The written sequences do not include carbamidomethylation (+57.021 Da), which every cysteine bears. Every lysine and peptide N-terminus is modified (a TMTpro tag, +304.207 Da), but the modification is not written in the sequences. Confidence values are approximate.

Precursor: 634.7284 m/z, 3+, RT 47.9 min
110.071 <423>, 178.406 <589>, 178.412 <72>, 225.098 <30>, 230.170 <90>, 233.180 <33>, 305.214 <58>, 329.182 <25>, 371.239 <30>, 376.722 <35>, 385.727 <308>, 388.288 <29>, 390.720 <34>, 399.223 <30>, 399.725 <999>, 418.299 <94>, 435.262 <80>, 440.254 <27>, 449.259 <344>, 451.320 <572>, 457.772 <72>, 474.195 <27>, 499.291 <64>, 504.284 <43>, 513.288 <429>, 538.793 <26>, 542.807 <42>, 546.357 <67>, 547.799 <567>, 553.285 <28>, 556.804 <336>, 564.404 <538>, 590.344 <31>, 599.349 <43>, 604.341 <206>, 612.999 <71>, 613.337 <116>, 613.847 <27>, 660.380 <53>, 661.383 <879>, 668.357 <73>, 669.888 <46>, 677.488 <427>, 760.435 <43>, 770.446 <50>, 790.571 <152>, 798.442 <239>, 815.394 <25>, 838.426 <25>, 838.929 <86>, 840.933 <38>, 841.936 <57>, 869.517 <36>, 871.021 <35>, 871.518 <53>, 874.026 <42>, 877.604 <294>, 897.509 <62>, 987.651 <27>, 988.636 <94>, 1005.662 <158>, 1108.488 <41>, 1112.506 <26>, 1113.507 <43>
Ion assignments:
- 451.32: y1+
- 564.40: y2+
- 677.49: y3+
- 790.57: y4+
- 877.60: y5+
- 1005.66: y6+
- 418.30: b1+
- 546.36: b3+
- 661.38: b4+
- 798.44: b5+
- 399.73: b5++
- 897.51: b6+
- 449.26: b6++
- 513.29: b7++
- 556.80: b8++
- 669.89: b10++
- 987.65: y6-H2O+
- 988.64: y6-NH3+
- 390.72: b5-H2O++
- 440.25: b6-H2O++
- 504.28: b7-H2O++
- 547.80: b8-H2O++
- 604.34: b9-H2O++
- 770.45: a5+
- 869.52: a6+
- 329.18: internal-QSL
- 110.07: H immonium
- 305.21: whole tag
Possible sequences:
#1 IGADHVQSLLLK: 0.99
Modified residues: only the fixed ones; Elemental formula: C74[13C]14H150N18[15N]4O23; Precursor error: +2.0 ppm; Explained intensity: 74%; Cleavages seen: 10 of 11; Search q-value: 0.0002; Protein match: Transcription initiation factor TFIID subunit 6 (TAF6, P49848); Position in protein: 418-429; Neutral mass: 1901.163 Da; Stretches of unproven order: G2-A3

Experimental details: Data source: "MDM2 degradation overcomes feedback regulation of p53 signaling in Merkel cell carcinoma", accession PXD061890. The sample is from Homo sapiens. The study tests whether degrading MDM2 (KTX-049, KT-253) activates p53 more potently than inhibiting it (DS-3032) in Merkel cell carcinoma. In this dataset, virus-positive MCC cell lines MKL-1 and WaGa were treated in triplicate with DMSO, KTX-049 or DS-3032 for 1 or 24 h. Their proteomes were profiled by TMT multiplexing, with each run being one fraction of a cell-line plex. Protease for the digest: trypsin. The peptide ions were fragmented by HCD; the mass spectrometer was Orbitrap Fusion Lumos.